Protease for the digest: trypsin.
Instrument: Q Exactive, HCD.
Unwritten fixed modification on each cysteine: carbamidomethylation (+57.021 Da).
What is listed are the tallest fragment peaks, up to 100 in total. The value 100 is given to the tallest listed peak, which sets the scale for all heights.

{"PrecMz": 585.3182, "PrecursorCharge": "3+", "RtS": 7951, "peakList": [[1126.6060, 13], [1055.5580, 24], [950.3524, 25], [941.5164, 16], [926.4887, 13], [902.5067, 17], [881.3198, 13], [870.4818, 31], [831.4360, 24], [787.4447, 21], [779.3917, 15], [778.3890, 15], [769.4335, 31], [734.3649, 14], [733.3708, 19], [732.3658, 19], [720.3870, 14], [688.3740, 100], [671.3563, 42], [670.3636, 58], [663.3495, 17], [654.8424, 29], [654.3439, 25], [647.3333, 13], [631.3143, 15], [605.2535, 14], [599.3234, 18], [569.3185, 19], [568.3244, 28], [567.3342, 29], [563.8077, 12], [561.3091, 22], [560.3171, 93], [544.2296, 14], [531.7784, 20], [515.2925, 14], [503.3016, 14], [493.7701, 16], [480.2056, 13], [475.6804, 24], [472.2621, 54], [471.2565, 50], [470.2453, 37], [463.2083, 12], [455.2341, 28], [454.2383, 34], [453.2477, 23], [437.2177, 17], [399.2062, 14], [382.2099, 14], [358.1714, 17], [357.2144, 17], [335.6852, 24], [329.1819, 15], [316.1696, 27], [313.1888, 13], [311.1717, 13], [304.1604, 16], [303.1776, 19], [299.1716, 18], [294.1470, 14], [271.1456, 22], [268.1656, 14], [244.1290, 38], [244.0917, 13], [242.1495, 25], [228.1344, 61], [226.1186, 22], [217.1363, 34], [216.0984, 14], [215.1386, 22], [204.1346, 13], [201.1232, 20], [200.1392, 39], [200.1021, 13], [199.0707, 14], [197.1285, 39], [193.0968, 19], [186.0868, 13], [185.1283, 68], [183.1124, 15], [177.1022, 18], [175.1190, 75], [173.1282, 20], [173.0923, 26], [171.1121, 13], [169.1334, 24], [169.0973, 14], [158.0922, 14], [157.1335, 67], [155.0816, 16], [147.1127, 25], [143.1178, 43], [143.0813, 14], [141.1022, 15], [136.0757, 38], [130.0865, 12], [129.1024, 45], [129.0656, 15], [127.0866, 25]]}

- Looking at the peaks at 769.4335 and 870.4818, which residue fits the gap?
  Peak-to-peak difference 101.0483; matches threonine (T), residue mass 101.0477.

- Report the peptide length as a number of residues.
  Length: 17 residues.

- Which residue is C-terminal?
  Arginine, R.

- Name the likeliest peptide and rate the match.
  1. ALMLQAANATVTVAHSR (99%)

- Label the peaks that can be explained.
  157.1335 [a2] | 158.0922 [y1-NH3] | 175.1190 [y1] | 185.1283 [b2] | 313.1888 [int(LQA)] | 316.1696 [b3] | 335.6852 [y6++] | 358.1714 [int(ANAT)] | 399.2062 [y3] | 470.2453 [y4] | 471.2565 [y9++] | 563.8077 [y11++] | 569.3185 [y5] | 599.3234 [y12++] | 654.3439 [y13-H2O++] | 654.8424 [y13-NH3++] | 663.3495 [y13++] | 670.3636 [y6] | 769.4335 [y7] | 870.4818 [y8] | 941.5164 [y9] | 1055.5580 [y10] | 1126.6060 [y11]

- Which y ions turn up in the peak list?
  y1, y3, y4, y5, y6, y7, y8, y9, y10, y11, y12 and y13.